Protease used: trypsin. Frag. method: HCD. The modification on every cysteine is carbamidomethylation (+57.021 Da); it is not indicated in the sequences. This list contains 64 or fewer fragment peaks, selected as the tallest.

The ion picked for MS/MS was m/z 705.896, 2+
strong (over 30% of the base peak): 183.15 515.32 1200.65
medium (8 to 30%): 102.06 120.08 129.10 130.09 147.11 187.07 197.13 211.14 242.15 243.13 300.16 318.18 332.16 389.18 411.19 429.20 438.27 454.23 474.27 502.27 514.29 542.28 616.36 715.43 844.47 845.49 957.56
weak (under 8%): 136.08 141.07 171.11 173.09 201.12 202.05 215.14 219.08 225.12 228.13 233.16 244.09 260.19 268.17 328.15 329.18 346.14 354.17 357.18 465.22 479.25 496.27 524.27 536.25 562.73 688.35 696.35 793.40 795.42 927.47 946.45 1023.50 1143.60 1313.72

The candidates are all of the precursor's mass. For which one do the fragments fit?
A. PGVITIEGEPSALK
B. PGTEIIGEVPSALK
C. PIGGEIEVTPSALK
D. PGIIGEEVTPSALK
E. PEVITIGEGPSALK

C

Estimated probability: 99%
Ion assignments: imm E = 102.06; y1-H2O = 129.10; y1-NH3 = 130.09; y1 = 147.11; internal-IG = 171.11; a2 = 183.15; internal-GE = 187.07; internal-VT = 201.12; b2 = 211.14; internal-EI-CO = 215.14; internal-EI-H2O = 225.12; internal-IGG = 228.13; internal-EI = 243.13; internal-GGE = 244.09; y2 = 260.19; b3 = 268.17; internal-GEI = 300.16; internal-IGGE = 357.18; internal-GEIE = 429.20; b5 = 454.23; y5 = 515.32; y6 = 616.36; b7 = 696.35; y7 = 715.43; b8 = 795.42; y8 = 844.47; y9 = 957.56; y11 = 1143.60; y12 = 1200.65; y13 = 1313.72